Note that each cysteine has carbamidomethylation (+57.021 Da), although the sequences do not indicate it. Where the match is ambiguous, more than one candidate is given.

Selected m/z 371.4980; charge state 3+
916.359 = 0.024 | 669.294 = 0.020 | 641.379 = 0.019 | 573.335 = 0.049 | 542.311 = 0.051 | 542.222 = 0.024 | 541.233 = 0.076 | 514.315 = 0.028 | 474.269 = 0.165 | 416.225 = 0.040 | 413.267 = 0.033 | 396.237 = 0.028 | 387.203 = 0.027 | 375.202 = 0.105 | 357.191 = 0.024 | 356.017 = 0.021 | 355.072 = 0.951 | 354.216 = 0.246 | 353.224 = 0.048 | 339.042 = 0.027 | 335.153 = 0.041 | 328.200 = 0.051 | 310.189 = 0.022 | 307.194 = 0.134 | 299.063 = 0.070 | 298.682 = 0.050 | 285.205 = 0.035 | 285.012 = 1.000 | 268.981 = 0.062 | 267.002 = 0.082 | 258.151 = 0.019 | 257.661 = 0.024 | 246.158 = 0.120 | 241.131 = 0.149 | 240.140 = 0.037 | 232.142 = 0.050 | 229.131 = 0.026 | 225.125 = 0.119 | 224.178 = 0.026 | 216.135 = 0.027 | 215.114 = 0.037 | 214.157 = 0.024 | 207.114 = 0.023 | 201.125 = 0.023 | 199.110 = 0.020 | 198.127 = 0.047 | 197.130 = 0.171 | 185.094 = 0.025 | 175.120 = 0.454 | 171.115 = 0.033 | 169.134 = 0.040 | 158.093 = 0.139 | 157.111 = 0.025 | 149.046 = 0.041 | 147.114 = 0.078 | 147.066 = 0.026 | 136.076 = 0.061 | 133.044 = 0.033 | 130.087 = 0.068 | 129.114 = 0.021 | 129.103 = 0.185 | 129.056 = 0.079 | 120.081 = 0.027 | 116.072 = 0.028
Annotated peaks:
  175.120 y1 +R
  335.153 y2 +C
  541.233 y4 +S[Dehydrated]H
  669.294 y5 +Q
  916.359 y7 +SC
  197.130 b2 +VP
  157.111 y1-H2O
  158.093 y1-NH3
  169.134 a2
  129.114 imm. R
  133.044 imm. C(cam)
Proposed peptides: {"VPSCQS[Dehydrated]HCR": "moderate, 65%", "VPS[Dehydrated]CQSHCR": "very weak, 20%", "another sequence or form": "very weak, 15%"}
Localization is not certain.
Precursor neutral mass: 1111.472 Da

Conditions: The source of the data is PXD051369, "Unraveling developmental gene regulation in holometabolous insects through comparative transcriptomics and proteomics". The sample was obtained from Bombyx mori. Sample conditions: material: whole animal; time: egg, freshly laid (white); stage: egg. Digestion: trypsin. Fragmentation by HCD; spectra measured on Orbitrap Exploris 480.